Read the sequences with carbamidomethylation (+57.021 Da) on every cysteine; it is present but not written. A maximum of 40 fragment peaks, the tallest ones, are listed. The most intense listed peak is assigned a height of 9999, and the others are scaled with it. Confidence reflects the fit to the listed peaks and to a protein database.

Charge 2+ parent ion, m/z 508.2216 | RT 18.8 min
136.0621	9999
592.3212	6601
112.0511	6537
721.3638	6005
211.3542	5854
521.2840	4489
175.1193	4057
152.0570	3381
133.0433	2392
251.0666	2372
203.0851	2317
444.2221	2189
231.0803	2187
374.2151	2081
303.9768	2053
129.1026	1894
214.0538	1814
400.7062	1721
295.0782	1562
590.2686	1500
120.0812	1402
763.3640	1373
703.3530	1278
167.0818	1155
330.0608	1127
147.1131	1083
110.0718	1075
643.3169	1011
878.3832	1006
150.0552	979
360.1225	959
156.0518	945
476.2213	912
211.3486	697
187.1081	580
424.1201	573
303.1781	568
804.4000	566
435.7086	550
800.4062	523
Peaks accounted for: y1 +R 175.1193; y2 +Q 303.1781; y3 +A 374.2151; y4 +F 521.2840; y5 +A 592.3212; y6 +E 721.3638; b2 +M(ox)M(ox) 295.0782; b3 +E 424.1201; y6-H2O 703.3530; y7-CH4SO 804.4000; b2-CH4SO 231.0803; b3-CH4SO 360.1225; precursor-CH4SO++ 476.2213; imm(F) 120.0812
Peptide: M(ox)M(ox)EAFAQR
Chance of being right: 99%
Mods: oxidation on M1 and oxidation on M2 | Elemental formula: C41H66N12O14S2 | Matched intensity: 37% | Bond coverage: 6 of 7 | Residues whose order the peaks leave open: none

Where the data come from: Derived from Mus musculus. The sample: material: brain hemisphere dissociated cells; genotype: wild type (R6/2 littermate); treatment: UV cross-linked (254 nm); extract: oligo(dT) pull-down of RNA-bound peptides; method: Q Exactive HF, C18 nanoLC, DDA. Proteolysis: trypsin. Precursors were fragmented using HCD.